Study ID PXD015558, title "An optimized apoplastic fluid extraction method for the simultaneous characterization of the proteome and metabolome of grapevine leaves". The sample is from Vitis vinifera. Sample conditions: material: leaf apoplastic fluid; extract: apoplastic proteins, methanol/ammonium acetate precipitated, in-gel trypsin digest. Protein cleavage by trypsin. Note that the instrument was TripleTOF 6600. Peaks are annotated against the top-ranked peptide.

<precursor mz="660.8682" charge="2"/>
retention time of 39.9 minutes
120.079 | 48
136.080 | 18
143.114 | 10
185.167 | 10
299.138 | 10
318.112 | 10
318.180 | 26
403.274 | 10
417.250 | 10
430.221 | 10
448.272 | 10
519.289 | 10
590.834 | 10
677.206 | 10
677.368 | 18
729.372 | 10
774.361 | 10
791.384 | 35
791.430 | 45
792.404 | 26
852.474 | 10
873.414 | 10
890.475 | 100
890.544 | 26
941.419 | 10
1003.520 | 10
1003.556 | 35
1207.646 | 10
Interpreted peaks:
y5: 519.29
y7: 677.37
y8: 791.38
y9: 890.48
y10: 1003.56
y12: 1207.65
b3: 318.18
y8-17: 774.36
a2: 143.11
internal GFLV: 417.25
Imm-F: 120.08
Peptide: IGFLVNSAASVSR
Confidence: 99%
Precursor mass error: +1.6 ppm; Backbone bonds with an ion: 6 of 12; Residues the ladder does not order: G2-F3, S7-A8, A9-R13